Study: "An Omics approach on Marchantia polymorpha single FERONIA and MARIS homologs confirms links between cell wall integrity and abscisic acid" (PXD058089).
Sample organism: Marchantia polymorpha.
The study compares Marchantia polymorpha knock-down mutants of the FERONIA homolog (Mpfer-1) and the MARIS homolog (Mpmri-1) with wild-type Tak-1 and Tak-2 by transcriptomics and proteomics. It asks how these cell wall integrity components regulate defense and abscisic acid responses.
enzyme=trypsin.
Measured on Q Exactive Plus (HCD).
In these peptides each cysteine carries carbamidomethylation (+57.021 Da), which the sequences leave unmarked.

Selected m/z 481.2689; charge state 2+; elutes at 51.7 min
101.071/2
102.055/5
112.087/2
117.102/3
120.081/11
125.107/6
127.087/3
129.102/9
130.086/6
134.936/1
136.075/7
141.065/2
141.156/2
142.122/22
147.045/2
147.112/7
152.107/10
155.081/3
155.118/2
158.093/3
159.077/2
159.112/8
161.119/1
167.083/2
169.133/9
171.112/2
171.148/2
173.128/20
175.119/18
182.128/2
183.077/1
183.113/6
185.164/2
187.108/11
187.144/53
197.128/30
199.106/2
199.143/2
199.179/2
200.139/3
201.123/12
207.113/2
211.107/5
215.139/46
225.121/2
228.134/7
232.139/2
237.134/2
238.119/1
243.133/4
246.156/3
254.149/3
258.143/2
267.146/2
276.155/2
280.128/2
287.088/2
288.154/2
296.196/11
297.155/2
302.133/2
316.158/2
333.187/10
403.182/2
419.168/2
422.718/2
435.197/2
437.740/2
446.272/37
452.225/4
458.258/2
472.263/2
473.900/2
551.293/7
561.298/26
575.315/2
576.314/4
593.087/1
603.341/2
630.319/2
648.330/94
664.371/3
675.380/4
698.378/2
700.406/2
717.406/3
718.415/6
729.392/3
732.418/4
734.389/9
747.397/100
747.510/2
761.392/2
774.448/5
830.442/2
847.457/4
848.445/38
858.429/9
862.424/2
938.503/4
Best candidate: LTVSDLSAR, very high, 99%
PTMs: none; Molecular formula: C40H72N12O15; Cleavages seen: 8 of 8; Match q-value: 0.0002; Neutral mass: 960.523 Da
Peak assignments: 112.087 is Imm-R-17; 141.065 is int SA-18; 158.093 is y1-17; 159.077 is int SA; 159.112 is int VS-28; 173.128 is int TV-28; 175.119 is y1; 183.113 is int TV-18; 187.108 is int VS; 187.144 is a2; 197.128 is b2-18; 201.123 is int TV; 215.139 is b2; 246.156 is y2; 288.154 is int TVS; 296.196 is b3-18; 302.133 is int VSD; 316.158 is y3-17; 333.187 is y3; 403.182 is int TVSD; 446.272 is y4; 472.263 is prec-18(2+); 561.298 is y5; 630.319 is y6-18; 648.330 is y6; 729.392 is y7-18; 747.397 is y7; 830.442 is y8-18; 848.445 is y8